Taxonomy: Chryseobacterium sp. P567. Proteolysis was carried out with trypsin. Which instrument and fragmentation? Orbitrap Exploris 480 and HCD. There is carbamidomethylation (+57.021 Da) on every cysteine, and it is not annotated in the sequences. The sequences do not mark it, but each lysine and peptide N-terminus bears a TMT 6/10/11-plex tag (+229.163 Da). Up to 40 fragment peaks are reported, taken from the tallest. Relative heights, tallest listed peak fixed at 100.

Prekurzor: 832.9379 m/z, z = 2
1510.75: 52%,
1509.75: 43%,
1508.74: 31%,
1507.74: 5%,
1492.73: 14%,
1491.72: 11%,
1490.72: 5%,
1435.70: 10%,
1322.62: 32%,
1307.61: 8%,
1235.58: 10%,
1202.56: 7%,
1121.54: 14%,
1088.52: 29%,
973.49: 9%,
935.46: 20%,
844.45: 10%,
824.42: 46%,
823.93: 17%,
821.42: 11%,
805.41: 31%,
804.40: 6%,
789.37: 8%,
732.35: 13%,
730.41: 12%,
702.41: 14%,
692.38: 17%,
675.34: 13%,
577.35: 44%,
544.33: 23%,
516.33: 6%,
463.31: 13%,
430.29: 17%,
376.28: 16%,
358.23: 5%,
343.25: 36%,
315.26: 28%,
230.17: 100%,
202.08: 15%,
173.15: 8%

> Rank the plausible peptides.
ISNWNEDNSK
Est. probability: 0.99
Other candidates: none

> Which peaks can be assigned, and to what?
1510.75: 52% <?>,
1509.75: 43% <?>,
1508.74: 31% <?>,
1507.74: 5% <?>,
1492.73: 14% <?>,
1491.72: 11% <?>,
1490.72: 5% <?>,
1435.70: 10% <?>,
1322.62: 32% <y9>,
1307.61: 8% <?>,
1235.58: 10% <y8>,
1202.56: 7% <b8>,
1121.54: 14% <y7>,
1088.52: 29% <b7>,
973.49: 9% <b6>,
935.46: 20% <y6>,
844.45: 10% <b5>,
824.42: 46% <precursor-NH3++>,
823.93: 17% <precursor-H2O++>,
821.42: 11% <y5>,
805.41: 31% <?>,
804.40: 6% <?>,
789.37: 8% <?>,
732.35: 13% <?>,
730.41: 12% <b4>,
702.41: 14% <a4>,
692.38: 17% <y4>,
675.34: 13% <?>,
577.35: 44% <y3>,
544.33: 23% <b3>,
516.33: 6% <a3>,
463.31: 13% <y2>,
430.29: 17% <b2>,
376.28: 16% <y1>,
358.23: 5% <?>,
343.25: 36% <b1>,
315.26: 28% <a1>,
230.17: 100% <tag ion>,
202.08: 15% <?>,
173.15: 8% <?>